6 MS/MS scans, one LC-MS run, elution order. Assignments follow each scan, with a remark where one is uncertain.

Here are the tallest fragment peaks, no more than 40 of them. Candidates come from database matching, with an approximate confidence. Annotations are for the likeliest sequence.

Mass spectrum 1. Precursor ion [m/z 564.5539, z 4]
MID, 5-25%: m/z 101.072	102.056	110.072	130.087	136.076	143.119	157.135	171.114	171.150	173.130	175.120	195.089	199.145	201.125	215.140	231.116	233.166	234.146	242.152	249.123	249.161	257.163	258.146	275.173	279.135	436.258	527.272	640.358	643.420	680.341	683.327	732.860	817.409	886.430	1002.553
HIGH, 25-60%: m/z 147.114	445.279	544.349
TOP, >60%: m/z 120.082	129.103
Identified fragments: imm. Q 101.07, imm. E 102.06, imm. H 110.07, imm. F 120.08, y1-H2O 129.10, y1-NH3 130.09, int AV-CO 143.12, y1 147.11, int AV 171.11, int VV-CO 171.15, int VV 199.15, int IQ 242.15, y2-H2O 257.16, y2-NH3 258.15, y2 275.17, y4 445.28, y5 544.35, y6 643.42, b6 680.34, b12 2+ 683.33, b13 2+ 732.86
Peptide candidates:
1) KHVEDAVDNDKNVFVVGIQK selected as M+1: probable
Calculated mass: 2253.1753 Da; Explained intensity: 68%; Observed mass: 2254.186 Da (M+1 peak)

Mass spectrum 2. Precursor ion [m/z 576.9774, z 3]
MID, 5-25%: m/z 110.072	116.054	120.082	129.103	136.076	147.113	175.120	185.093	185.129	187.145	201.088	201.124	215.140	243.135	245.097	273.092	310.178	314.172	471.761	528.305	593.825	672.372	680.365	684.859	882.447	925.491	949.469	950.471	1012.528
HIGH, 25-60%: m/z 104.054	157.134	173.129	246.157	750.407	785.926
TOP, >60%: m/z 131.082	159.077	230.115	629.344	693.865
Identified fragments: imm. M 104.05, a2 131.08, int AL-CO 157.13, b2 159.08, int SL-CO 173.13, y1 175.12, int PS 185.09, int AL 185.13, int EA 201.09, int SL 201.12, int LE-CO 215.14, b3 230.12, int LE 243.14, y2 246.16, int ALE 314.17, y8 2+ 471.76, y9 2+ 528.31, y10 2+ 593.83, y11 2+ 629.34, y6 672.37, y12-H2O 2+ 684.86, y12 2+ 693.87, y13 2+ 750.41, y14 2+ 785.93, y8-NH3 925.49
Peptide candidates:
1) SAALEAMLNRPSLEAR: confident
Calculated mass: 1727.8989 Da; Precursor mass error: +6.7 ppm; Explained intensity: 85%; From protein: Acyl-coenzyme A oxidase (POX1-3, Q5AJD9); Observed mass: 1727.910 Da

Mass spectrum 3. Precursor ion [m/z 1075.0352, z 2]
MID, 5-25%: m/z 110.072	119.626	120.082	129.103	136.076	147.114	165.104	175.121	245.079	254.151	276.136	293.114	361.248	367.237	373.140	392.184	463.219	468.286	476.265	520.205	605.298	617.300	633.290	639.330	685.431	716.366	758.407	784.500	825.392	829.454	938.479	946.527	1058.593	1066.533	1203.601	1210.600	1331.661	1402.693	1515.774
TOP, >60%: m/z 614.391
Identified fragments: imm. H 110.07, imm. F 120.08, imm. Y 136.08, y1 175.12, int ED 245.08, b2 276.14, int EY 293.11, int QED 373.14, int LGEY 463.22, y4 476.27, b4 520.21, a5 605.30, b5 633.29, y5 639.33, y7 825.39, y8 938.48, y9 1066.53, y10 1203.60, b10 1210.60, y11 1331.66, y12 1402.69, y13 1515.77
Peptide candidates:
1) FQEDLIAQHQLGEYPFGR selected as M+1: confident
Calculated mass: 2147.0436 Da; Explained intensity: 49%; From protein: Alkaline phosphatase (CAALFM_C108780WA, Q5APN0); Observed mass: 2148.056 Da (M+1 peak)

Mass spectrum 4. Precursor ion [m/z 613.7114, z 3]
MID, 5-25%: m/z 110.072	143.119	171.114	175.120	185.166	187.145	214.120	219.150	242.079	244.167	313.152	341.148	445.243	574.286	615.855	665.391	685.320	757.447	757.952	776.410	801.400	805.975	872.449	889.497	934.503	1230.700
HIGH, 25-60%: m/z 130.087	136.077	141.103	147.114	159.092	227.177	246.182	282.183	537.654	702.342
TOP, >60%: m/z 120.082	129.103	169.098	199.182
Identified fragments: y1-H2O 129.10, y1-NH3 130.09, y1 147.11, a2 199.18, b2 227.18, y2 246.18, int IPA 282.18, y15 3+ 537.65, y11 2+ 615.86, y12 2+ 665.39, y14 2+ 757.45, y14 2+ isotope 757.95, y15 2+ 805.98, y11 1230.70
Peptide candidates:
1) IIPAIVN(deam)GLKDTELIVK selected as M+2: possible
Observed mass: 1838.112 Da (M+2 peak)

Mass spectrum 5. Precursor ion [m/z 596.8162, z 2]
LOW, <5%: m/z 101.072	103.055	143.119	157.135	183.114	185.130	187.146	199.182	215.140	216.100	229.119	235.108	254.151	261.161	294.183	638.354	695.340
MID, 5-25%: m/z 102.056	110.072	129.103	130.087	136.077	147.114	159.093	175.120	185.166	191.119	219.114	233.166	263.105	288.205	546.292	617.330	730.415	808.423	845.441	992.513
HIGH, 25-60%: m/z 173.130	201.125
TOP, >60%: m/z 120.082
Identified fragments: imm. E 102.06, imm. F 120.08, int LA-CO 157.14, a2 173.13, y1 175.12, b2-H2O 183.11, int LA 185.13, b2 201.13, int DL 229.12, int LF-CO 233.17, int FD-CO 235.11, int LF 261.16, int FD 263.11, y2 288.21, y4 546.29, y5 617.33, y6 730.42, y7 845.44, y8 992.51
Peptide candidates:
1) SLFDLAEEIR: confident
Calculated mass: 1191.6136 Da; Precursor mass error: +3.6 ppm; Explained intensity: 68%; Observed mass: 1191.618 Da

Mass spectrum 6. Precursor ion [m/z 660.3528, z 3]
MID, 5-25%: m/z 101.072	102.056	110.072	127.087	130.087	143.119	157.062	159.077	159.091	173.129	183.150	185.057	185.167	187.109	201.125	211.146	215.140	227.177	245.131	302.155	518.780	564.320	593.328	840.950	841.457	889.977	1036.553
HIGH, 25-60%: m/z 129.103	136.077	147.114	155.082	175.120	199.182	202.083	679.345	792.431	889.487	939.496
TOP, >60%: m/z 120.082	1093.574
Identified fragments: nothing assigned
Peptide candidates: unassigned
Observed mass: 1978.037 Da

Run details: Species sampled: Candida albicans. Sample details: material: isolated mitochondria; extract: FASP trypsin digest. Enzymatic digestion was performed using trypsin. Which instrument and fragmentation? LTQ Orbitrap Elite and HCD.